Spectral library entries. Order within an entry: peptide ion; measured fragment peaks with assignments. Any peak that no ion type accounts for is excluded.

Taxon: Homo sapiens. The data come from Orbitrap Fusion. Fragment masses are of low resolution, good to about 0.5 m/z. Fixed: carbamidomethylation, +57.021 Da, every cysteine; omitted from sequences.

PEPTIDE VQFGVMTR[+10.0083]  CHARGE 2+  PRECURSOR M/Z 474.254
(120.13,15%) [immonium F]
(167.13,5%) [y1-H2O]
(185.14,16%) [y1]
(200.16,4%) [a2]
(211.11,21%) [b2-NH3]
(228.15,27%) [b2]
(268.14,9%) [y2-H2O]
(286.11,6%) [y2]
(399.19,9%) [y3-H2O]
(417.19,17%) [y3]
(418.24,2%) [y3 M+1]
(516.26,5%) [y4]
(555.30,3%) [y5-H2O]
(573.31,42%) [y5]
(574.28,9%) [y5 M+1]
(702.30,6%) [y6-H2O]
(720.39,100%) [y6]
(721.35,33%) [y6 M+1]
(831.33,15%) [y7-NH3]
(832.34,6%) [y7-NH3 M+1]
(848.41,8%) [y7]
(849.40,2%) [y7 M+1]
Assignment confidence: very strong

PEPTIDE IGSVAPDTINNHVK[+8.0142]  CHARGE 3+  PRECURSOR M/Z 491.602
(137.13,83%) [y1-H2O]
(143.14,26%) [a2]
(155.11,44%) [y1]
(171.10,59%) [b2]
(237.13,16%) [y2-NH3]
(240.16,30%) [b3-H2O]
(254.17,18%) [y2]
(258.15,40%) [b3]
(310.25,12%) [y5^2+]
(329.24,12%) [a4]
(391.23,24%) [y3]
(505.43,26%) [y4]
(523.48,90%) [y9^2+]
(602.34,21%) [y5-NH3]
(619.35,51%) [y5]
(620.35,16%) [y5 M+1]
(715.45,12%) [y6-NH3]
(732.41,30%) [y6]
(733.47,14%) [y6 M+1]
(833.48,53%) [y7]
(834.50,16%) [y7 M+1]
(948.49,56%) [y8]
(949.49,25%) [y8 M+1]
(1045.53,100%) [y9]
(1046.51,52%) [y9 M+1]
(1116.56,16%) [y10]
Assignment confidence: very strong

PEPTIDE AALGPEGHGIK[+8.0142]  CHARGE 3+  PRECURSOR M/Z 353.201
(110.10,77%) [immonium H]
(115.14,100%) [a2]
(137.10,94%) [y1-H2O]
(143.14,68%) [b2]
(155.07,87%) [y1]
(256.12,9%) [b3]
(270.17,8%) [b6^2+]
(308.24,10%) [y3-NH3]
(325.23,33%) [y3]
(373.31,35%) [y7^2+]
(401.80,14%) [y8^2+]
(462.24,20%) [y4]
(519.34,43%) [y5]
(520.22,10%) [y5 M+1]
(648.35,61%) [y6]
(649.41,15%) [y6 M+1]
(745.46,10%) [y7]
(802.44,21%) [y8]
(803.41,11%) [y8 M+1]
Assignment confidence: very strong

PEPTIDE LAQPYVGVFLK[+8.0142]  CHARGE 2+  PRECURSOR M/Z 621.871
(120.10,40%) [immonium F]
(136.06,26%) [immonium Y]
(155.01,18%) [y1]
(157.09,38%) [a2]
(185.09,47%) [b2]
(268.19,15%) [y2]
(285.11,5%) [a3]
(313.14,15%) [b3]
(415.29,32%) [y3]
(416.27,6%) [y3 M+1]
(417.18,29%) [y7^2+]
(465.83,15%) [y8^2+]
(514.33,8%) [y4]
(571.34,42%) [y5]
(572.29,12%) [y5 M+1]
(670.40,25%) [y6]
(671.37,10%) [y6 M+1]
(833.50,24%) [y7]
(834.55,8%) [y7 M+1]
(930.49,100%) [y8]
(931.44,55%) [y8 M+1]
(1041.59,14%) [y9-NH3]
(1042.50,6%) [y9-NH3 M+1]
Assignment confidence: very strong

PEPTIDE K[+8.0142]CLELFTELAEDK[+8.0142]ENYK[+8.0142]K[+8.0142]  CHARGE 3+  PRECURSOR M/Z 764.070
(274.15,36%) [y2-NH3]
(280.08,27%) [b2-NH3]
(291.21,27%) [y2]
(297.13,28%) [b2]
(454.25,23%) [y3]
(539.35,33%) [y8^2+ or b4]
(568.30,44%) [y4]
(575.23,44%) [y9^2+ or b14^3+]
(631.35,25%) [y10^2+]
(652.33,58%) [b5]
(653.33,26%) [b5 M+1]
(679.33,23%) [y5-H2O]
(697.39,41%) [y5]
(758.35,33%) [precursor-H2O^3+]
(799.42,55%) [b6]
(833.42,50%) [y6]
(900.44,33%) [b7]
(940.96,29%) [y15^2+]
(948.49,42%) [y7]
(997.48,31%) [y16^2+]
(1029.47,88%) [b8]
(1030.46,35%) [b8 M+1]
(1059.65,78%) [b17-H2O^2+]
(1077.62,81%) [y8 or y17^2+]
(1148.53,100%) [y9]
(1261.62,60%) [y10]
(1262.61,27%) [y10 M+1]
(1390.70,68%) [y11]
(1391.67,35%) [y11 M+1]
(1491.72,33%) [y12]
(1492.66,28%) [y12 M+1]
Assignment confidence: very strong

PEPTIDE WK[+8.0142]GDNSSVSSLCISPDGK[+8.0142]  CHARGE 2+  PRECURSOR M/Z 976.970
(155.04,16%) [y1]
(212.18,62%) [y2]
(306.15,73%) [b2-NH3]
(323.23,29%) [b2]
(327.15,20%) [y3]
(406.27,21%) [y4-H2O]
(424.24,100%) [y4]
(425.22,24%) [y4 M+1]
(478.23,18%) [b4-NH3]
(495.26,17%) [b4]
(511.30,95%) [y5]
(624.27,27%) [y6]
(783.44,16%) [b7]
(784.42,45%) [y7]
(785.39,24%) [y7 M+1]
(882.52,19%) [b8]
(883.84,40%) [y17^2+]
(897.41,16%) [y8]
(984.46,31%) [y9]
(1071.47,56%) [y10]
(1072.44,33%) [y10 M+1]
(1169.57,16%) [b11]
(1170.56,26%) [y11]
(1171.63,21%) [y11 M+1]
(1257.53,24%) [y12]
(1329.56,17%) [b12]
(1344.56,26%) [y13]
(1458.59,21%) [y14]
(1459.67,17%) [y14 M+1]
(1630.67,42%) [y16]
(1631.62,26%) [y16 M+1]
Assignment confidence: very strong